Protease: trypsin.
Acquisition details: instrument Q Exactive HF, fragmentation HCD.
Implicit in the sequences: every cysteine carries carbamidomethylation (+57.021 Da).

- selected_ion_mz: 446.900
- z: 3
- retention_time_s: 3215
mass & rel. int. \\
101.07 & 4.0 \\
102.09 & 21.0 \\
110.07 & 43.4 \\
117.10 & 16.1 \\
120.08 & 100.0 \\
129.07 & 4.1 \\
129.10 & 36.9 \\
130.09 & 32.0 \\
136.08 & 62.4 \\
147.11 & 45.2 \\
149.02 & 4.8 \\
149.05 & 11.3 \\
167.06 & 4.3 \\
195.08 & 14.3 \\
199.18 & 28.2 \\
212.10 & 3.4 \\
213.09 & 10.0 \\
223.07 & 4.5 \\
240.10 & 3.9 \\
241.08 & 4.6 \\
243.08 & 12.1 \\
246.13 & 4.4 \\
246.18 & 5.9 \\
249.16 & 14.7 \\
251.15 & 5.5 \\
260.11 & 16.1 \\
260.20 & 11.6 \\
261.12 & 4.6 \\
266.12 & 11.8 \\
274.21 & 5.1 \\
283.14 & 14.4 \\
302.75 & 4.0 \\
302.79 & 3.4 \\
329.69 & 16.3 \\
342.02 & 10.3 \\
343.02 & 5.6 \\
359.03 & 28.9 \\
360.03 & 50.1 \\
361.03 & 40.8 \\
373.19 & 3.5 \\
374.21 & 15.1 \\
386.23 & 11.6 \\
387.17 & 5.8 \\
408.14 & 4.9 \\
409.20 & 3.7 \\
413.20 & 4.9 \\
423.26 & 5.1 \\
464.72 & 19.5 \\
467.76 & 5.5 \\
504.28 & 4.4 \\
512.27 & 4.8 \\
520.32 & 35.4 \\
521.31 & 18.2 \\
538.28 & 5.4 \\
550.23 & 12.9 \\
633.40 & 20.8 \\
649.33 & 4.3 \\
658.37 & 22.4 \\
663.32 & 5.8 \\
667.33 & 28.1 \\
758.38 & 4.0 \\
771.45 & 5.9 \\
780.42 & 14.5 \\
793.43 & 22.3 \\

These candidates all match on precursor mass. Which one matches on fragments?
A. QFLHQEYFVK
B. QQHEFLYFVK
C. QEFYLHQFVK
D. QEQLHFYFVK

The answer is C.

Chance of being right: 99%
Labelled peaks:
- 120.08: Imm-F
- 136.08: Imm-Y
- 147.11: y1
- 110.07: Imm-H
- 129.10: y1-H2O
- 130.09: y1-NH3
- 658.37: y5
- 464.72: b7-H2O^2
- 521.31: y4
- 329.69: y5^2
- 550.23: b4-H2O
- 266.12: internal HQ
- 386.23: y6^2
- 246.18: y2
- 771.45: y6
- 663.32: b5-H2O
- 387.17: b3-H2O
- 251.15: internal LH
- 467.76: y7^2
- 413.20: internal HQF
- 512.27: internal HQFV
- 241.08: b2-NH3
- 504.28: y4-NH3
- 101.07: a1
- 240.10: b2-H2O